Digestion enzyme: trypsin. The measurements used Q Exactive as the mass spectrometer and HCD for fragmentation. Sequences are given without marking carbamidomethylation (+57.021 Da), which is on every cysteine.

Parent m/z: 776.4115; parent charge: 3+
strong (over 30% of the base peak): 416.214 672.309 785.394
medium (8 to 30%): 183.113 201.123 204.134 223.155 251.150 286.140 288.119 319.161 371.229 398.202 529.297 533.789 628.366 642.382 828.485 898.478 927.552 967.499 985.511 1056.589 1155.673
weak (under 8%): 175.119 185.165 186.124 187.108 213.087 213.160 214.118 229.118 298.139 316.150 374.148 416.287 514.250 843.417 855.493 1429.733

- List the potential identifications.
  HIYSGNIISVECVNVLLPN(+0.98)GK [firm]

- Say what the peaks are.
  int(IS-H2O): 183.113
int(VL-CO): 185.165
y2-H2O: 186.124
y2-NH3: 187.108
int(IS): 201.123
y2: 204.134
int(PN(+0.98)): 213.087
int(VL): 213.160
int(VN): 214.118
a2: 223.155
int(VE): 229.118
b2: 251.150
int(SVE-H2O): 298.139
int(SVE): 316.150
y3: 319.161
y7++: 371.229
int(CVN): 374.148
y4-H2O: 398.202
y4: 416.214
y5: 529.297
b10-H2O++: 533.789
y6: 642.382
b6: 672.309
b7: 785.394
b15++: 843.417
y8: 855.493
b8: 898.478
b9-H2O: 967.499
b9: 985.511
y13: 1429.733